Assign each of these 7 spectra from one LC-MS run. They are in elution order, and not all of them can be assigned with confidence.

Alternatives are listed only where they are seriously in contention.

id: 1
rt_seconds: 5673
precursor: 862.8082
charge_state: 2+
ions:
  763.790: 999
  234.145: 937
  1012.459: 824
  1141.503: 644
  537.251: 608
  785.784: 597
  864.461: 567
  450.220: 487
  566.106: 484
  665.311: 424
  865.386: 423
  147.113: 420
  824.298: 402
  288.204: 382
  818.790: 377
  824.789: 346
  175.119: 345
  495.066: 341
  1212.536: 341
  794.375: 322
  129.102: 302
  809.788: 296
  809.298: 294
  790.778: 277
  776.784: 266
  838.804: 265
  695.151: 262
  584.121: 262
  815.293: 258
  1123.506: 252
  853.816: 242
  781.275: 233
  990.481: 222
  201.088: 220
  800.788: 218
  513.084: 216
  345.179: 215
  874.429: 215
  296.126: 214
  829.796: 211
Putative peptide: DSGAEAEFAEQSSESK and an iron(III) ion in place of three protons (+52.911 Da), position not fixed by the fragments [very likely]
Fragment matches: 129.102 [y1-H2O], 147.113 [y1], 201.088 [internal AE], 234.145 [y2], 345.179 [y3-H2O], 450.220 [y4], 495.066 [b5-H2O], 513.084 [b5], 537.251 [y5], 566.106 [b6-H2O], 584.121 [b6], 665.311 [y6], 695.151 [b7-H2O], 865.386 [y8], 1012.459 [y9], 1141.503 [y10], 1212.536 [y11]

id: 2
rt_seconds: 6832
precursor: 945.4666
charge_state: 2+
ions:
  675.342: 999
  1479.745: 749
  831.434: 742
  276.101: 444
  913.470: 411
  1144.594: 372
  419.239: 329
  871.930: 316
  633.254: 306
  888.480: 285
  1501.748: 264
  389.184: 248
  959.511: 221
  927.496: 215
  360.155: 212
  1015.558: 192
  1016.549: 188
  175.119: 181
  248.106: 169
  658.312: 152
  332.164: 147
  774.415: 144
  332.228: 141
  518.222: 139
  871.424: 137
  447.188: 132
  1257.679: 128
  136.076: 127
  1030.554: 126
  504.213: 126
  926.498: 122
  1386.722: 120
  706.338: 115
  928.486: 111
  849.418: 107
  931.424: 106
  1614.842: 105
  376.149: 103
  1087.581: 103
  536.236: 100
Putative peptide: (+57.02)-M(+15.99)AIDEINAAGGVEVDGKK [likely]
Fragment matches: 248.106 [a2], 276.101 [b2], 332.228 [y3], 389.184 [b3], 504.213 [b4], 633.254 [b5], 888.480 [y9], 913.470 [parent-CH4SO 2+], 931.424 [b8], 959.511 [y10], 1030.554 [y11], 1144.594 [y12], 1257.679 [y13], 1386.722 [y14], 1501.748 [y15], 1614.842 [y16]

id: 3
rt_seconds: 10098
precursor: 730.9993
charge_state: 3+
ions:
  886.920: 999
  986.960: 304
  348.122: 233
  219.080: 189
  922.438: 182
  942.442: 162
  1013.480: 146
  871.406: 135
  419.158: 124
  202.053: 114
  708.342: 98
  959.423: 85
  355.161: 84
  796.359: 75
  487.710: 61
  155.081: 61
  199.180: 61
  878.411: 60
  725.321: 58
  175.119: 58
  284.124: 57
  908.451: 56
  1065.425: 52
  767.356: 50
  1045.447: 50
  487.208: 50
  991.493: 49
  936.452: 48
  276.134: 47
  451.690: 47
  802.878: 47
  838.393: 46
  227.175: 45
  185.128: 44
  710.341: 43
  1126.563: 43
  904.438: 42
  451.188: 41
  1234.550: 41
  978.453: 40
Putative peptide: AM(+15.99)EAPAAGDAAALAAYNNTFGR, carrying a sodium ion in place of a proton (+21.982 Da) at an undetermined site [very likely]
Fragment matches: 155.081 [b2-CH4SO], 175.119 [y1], 185.128 [internal AL], 219.080 [b2], 284.124 [b3-CH4SO], 348.122 [b3], 355.161 [b4-CH4SO], 419.158 [b4], 708.342 [y6], 725.321 [parent-NH3 3+], 767.356 [y15 2+], 802.878 [y16 2+], 838.393 [y17 2+], 871.406 [y7], 878.411 [y18-NH3 2+], 886.920 [y18 2+], 922.438 [y19 2+], 942.442 [y8], 978.453 [y20-NH3 2+], 986.960 [y20 2+], 1013.480 [y9], 1065.425 [b12], 1126.563 [y10]

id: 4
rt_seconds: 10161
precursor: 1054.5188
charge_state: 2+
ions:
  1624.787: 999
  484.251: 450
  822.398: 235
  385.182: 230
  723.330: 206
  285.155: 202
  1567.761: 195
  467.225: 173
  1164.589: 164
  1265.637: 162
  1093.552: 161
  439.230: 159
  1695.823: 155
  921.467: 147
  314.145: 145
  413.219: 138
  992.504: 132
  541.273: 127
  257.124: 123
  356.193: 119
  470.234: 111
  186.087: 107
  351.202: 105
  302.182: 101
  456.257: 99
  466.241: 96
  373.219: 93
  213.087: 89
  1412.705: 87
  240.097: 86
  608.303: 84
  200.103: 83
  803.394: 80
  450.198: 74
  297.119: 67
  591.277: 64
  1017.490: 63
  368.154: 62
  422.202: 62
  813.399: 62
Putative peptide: VGQQAPDFTATAVVDQEFK(+57.02) [long shot] / VGQQAPDFTATAVVDQE(+57.02)FK [long shot]
The peaks do not settle the modification site.
Fragment matches, assuming the first: 186.087 [internal GQ], 200.103 [internal QA], 213.087 [internal PD], 257.124 [internal QQ], 285.155 [b3], 314.145 [internal GQQ], 351.202 [y2], 385.182 [internal GQQA], 456.257 [a5], 466.241 [b5-H2O], 467.225 [b5-NH3], 484.251 [b5], 591.277 [y4-NH3], 608.303 [y4], 723.330 [y5], 822.398 [y6], 921.467 [y7], 992.504 [y8], 1093.552 [y9], 1164.589 [y10], 1265.637 [y11], 1412.705 [y12], 1624.787 [y14], 1695.823 [y15]

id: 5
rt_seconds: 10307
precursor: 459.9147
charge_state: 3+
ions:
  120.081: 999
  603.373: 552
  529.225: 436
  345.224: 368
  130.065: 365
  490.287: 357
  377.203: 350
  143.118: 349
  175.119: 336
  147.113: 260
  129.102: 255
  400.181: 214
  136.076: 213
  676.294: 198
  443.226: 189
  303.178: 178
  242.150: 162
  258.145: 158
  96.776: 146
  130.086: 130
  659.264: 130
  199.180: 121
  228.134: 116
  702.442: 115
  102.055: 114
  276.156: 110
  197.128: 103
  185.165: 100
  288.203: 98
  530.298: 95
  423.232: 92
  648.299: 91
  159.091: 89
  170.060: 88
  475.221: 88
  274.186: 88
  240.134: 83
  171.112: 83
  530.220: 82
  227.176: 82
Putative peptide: (+57.02)-LGGDEFVLLTEK [likely]
Fragment matches: 102.055 [imm(E)], 120.081 [imm(F)], 129.102 [y1-H2O], 130.086 [y1-NH3], 143.118 [a1], 147.113 [y1], 171.112 [b1], 199.180 [internal LL-CO], 227.176 [internal LL], 228.134 [b2], 258.145 [y2-H2O], 276.156 [y2], 377.203 [y3], 400.181 [b4], 490.287 [y4], 529.225 [b5], 603.373 [y5], 648.299 [a6], 676.294 [b6], 702.442 [y6]

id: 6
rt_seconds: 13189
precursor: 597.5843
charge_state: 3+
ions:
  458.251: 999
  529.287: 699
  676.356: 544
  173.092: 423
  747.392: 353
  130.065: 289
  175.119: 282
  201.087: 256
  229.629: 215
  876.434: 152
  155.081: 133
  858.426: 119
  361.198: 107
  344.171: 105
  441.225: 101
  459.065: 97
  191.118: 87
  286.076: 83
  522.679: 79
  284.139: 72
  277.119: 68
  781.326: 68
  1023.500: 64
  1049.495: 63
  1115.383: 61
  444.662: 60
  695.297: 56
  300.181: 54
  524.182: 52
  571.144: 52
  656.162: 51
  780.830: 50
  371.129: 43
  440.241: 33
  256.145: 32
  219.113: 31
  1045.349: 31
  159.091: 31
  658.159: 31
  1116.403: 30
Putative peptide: AESDAQIFEAFAPWR, carrying an iron(III) ion in place of three protons (+52.911 Da) at an undetermined site [very likely]
Fragment matches: 159.091 [imm(W)], 173.092 [a2], 175.119 [y1], 191.118 [internal AF-CO], 201.087 [b2], 219.113 [internal AF], 229.629 [y3 2+], 256.145 [internal PW-CO], 277.119 [internal FE], 284.139 [internal PW], 344.171 [y2-NH3], 361.198 [y2], 440.241 [y3-H2O], 441.225 [y3-NH3], 458.251 [y3], 529.287 [y4], 676.356 [y5], 747.392 [y6], 858.426 [y7-H2O], 876.434 [y7], 1023.500 [y8], 1115.383 [b10]

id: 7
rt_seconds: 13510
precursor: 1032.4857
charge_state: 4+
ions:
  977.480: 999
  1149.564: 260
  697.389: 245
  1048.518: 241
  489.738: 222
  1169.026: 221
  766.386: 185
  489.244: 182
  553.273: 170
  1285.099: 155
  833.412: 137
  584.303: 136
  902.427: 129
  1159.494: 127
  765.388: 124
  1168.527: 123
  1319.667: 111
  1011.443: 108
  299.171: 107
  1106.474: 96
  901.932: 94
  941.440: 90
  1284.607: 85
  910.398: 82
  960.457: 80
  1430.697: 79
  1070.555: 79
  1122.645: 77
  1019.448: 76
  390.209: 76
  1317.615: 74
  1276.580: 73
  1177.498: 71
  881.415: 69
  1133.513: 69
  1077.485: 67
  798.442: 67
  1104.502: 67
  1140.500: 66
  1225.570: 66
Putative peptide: LDAVNAITSNASC(+57.02)IVSDAVAGIC(+57.02)C(+57.02)ENTGLTAPNGGVYTNR with an M+1 precursor [likely] / LDAVNAITSNASC(+57.02)IVSDAVAGIC(+57.02)C(+57.02)EN(+0.98)TGLTAPNGGVYTNR [long shot]
The 1 Da shift has two readings: isotope or deamidation.
Fragment matches, assuming the first: 299.171 [internal NAI], 390.209 [y3], 489.244 [y9 2+], 553.273 [y4], 584.303 [b6], 697.389 [b7], 766.386 [y7], 798.442 [b8], 960.457 [y9-NH3], 977.480 [y9], 1048.518 [y10], 1070.555 [b11], 1077.485 [y20 2+], 1104.502 [y21-NH3 2+], 1149.564 [y11], 1317.615 [b13], 1319.667 [y13], 1430.697 [b14]

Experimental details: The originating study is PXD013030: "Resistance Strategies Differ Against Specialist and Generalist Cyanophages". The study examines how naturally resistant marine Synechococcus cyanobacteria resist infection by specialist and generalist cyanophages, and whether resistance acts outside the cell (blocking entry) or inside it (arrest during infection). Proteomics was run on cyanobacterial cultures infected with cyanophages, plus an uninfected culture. The sample: organism: Synechococcus; treatment: cyanophage infection. The peptides result from digestion with trypsin. Instrument and fragmentation method: Q Exactive, HCD.